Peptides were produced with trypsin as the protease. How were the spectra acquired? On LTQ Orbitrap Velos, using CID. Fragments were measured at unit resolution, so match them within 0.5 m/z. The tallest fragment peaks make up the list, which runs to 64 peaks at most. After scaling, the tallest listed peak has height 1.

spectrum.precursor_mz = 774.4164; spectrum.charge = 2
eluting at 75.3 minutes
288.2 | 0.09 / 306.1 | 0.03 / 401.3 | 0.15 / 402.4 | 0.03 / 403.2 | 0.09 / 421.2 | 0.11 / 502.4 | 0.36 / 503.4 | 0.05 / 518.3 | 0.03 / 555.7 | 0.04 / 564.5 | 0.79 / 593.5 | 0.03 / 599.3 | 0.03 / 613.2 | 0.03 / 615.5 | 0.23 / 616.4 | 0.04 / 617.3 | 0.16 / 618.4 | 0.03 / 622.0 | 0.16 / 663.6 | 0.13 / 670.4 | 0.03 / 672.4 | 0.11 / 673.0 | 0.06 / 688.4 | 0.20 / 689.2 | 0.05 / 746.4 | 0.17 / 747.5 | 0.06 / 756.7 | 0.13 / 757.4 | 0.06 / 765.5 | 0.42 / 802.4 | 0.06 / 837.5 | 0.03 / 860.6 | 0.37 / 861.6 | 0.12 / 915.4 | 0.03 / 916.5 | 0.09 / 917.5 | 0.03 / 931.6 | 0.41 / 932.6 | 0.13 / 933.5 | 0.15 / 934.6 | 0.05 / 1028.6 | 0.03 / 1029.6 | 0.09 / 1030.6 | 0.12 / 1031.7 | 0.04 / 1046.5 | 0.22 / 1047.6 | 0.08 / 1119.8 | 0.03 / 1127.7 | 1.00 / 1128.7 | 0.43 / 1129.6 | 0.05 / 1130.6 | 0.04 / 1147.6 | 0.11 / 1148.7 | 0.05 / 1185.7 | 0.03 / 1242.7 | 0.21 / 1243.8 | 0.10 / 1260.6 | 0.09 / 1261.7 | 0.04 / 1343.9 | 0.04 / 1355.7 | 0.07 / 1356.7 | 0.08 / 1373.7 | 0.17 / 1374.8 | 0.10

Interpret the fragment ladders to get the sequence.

The precursor at m/z 774.4164 with charge 2+ has a neutral mass of 1546.818 Da.

y ions, from the C-terminus, starting at water plus a proton (19.018):
y(n) 401.3: +382.3 = an unresolved gap
y(n) 502.4: +101.1 = T
y(n) 615.5: +113.1 = L/I
y(n) 746.4: +130.9 = M
y(n) 860.6: +114.2 = N
y(n) 931.6: +71.0 = A
y(n) 1030.6: +99.0 = V
y(n) 1127.7: +97.1 = P
y(n) 1242.7: +115.0 = D
y(n) 1343.9: +101.2 = T
The last y ion falls 203.9 short of MH+, which corresponds to a gap that may be C + T, or F + G, or G + M(+15.99) (this step gives no order)

b ladder as read from the N-terminus, with a proton (1.007) as the base:
b(n) 306.1: +305.1 = an unresolved gap
b(n) 421.2: +115.1 = D
b(n) 518.3: +97.1 = P
b(n) 617.3: +99.0 = V
b(n) 688.4: +71.1 = A
b(n) 802.4: +114.0 = N
b(n) 933.5: +131.1 = M
b(n) 1046.5: +113.0 = L/I
b(n) 1147.6: +101.1 = T
b(n) 1260.6: +113.0 = L/I
b(n) 1373.7: +113.1 = L/I
Whole peptide (MH+, less water) minus the last b ion: 156.1 = R

Result: <203.9>TDPVANMLTLLR, incomplete where a mass is shown. Leu and Ile weigh the same, so both are written L.

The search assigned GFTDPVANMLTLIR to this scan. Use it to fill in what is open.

- GF: calculated 204.090, observed 203.9
Whole peptide: calculated 1546.818 Da, measured 1546.818.

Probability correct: 0.99
Ion assignments: 401.3 -> y3; 502.4 -> y4; 615.5 -> y5; 746.4 -> y6; 860.6 -> y7; 931.6 -> y8; 1030.6 -> y9; 1127.7 -> y10; 564.5 -> y10^2; 1242.7 -> y11; 622.0 -> y11^2; 1343.9 -> y12; 672.4 -> y12^2; 306.1 -> b3; 421.2 -> b4; 518.3 -> b5; 617.3 -> b6; 688.4 -> b7; 802.4 -> b8; 933.5 -> b9; 1046.5 -> b10; 1147.6 -> b11; 1260.6 -> b12; 1373.7 -> b13; 663.6 -> y12-18^2; 403.2 -> b4-18; 599.3 -> b6-18; 670.4 -> b7-18; 915.4 -> b9-18; 916.5 -> b9-17; 1028.6 -> b10-18; 1029.6 -> b10-17; 1355.7 -> b13-18; 1356.7 -> b13-17; 288.2 -> y2 or b3-18; 765.5 -> parent-18^2; 402.4 -> y3+i; 503.4 -> y4+i; 616.4 -> y5+i; 618.4 -> b6+i; 689.2 -> b7+i; 747.5 -> y6+i; 861.6 -> y7+i; 917.5 -> b9-17+i; 932.6 -> y8+i; 934.6 -> b9+i; 1031.7 -> y9+i; 1047.6 -> b10+i; 1128.7 -> y10+i; 1148.7 -> b11+i; 1243.8 -> y11+i; 1261.7 -> b12+i; 1374.8 -> b13+i